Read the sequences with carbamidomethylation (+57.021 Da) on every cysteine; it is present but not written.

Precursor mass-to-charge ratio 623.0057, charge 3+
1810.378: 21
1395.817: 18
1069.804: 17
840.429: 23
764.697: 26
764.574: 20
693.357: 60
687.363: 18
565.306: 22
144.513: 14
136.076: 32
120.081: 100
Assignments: 565.306 (y4); 693.357 (y5 +Q); 840.429 (y6 +F); 687.363 (b6); 120.081 (F immonium); 136.076 (Y immonium)
Ranked matches:
1. LPYELAINIFQYLNR	very likely
PTMs: none
Calculated mass: 1866.0040 Da
Matched intensity: 69%
Bonds covered: 4 of 14
From protein: F-box/WD repeat-containing protein 8 (Fbxw8, Q8BIA4)
Protein's organism: Mus musculus
Measured neutral mass: 1865.995 Da

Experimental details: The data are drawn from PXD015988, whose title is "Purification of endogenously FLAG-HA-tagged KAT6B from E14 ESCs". The specimen is from Mus musculus. Experimental condition: strain: E14 embryonic stem cells; material: nuclear extract; genotype: endogenous N-terminal FLAG-HA-tagged Kat6b; treatment: FLAG affinity purification, bait KAT6B; extract: anti-FLAG pull-down eluate, in-gel trypsin digest. The protein sample was treated with trypsin for digestion. Instrument and fragmentation method: Orbitrap Fusion Lumos, HCD.